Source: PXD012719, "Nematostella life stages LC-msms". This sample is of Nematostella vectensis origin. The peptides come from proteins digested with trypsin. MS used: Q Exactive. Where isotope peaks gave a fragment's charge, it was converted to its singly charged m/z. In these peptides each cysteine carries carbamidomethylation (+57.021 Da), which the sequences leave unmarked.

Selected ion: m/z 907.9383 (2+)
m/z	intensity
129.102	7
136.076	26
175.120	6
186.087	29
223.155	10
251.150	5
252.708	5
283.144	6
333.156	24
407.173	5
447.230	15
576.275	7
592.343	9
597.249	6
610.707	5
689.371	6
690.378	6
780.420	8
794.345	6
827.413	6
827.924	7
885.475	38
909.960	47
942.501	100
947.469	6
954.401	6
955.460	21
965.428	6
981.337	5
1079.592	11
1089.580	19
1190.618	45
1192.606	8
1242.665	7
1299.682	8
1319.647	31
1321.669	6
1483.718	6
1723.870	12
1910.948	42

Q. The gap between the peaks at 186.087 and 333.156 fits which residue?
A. A gap of 147.069 fits phenylalanine (F), residue mass 147.068.

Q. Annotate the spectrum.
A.
m/z 175.12: y(1) +R
m/z 447.23: y(4) +SNA
m/z 576.28: y(5) +E
m/z 885.48: y(8) +PVI
m/z 942.50: y(9) +G
m/z 1089.58: y(10) +F
m/z 1190.62: y(11) +T
m/z 1319.65: y(12) +E
m/z 186.09: b(2) +AN
m/z 333.16: b(3) +F
m/z 136.08: imm(Y)

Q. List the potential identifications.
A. ANFYETFGPVIESNAR - almost certain

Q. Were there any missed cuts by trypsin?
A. No missed sites.

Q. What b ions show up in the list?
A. b2 and b3.

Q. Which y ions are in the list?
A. y1, y4, y5, y8, y9, y10, y11 and y12.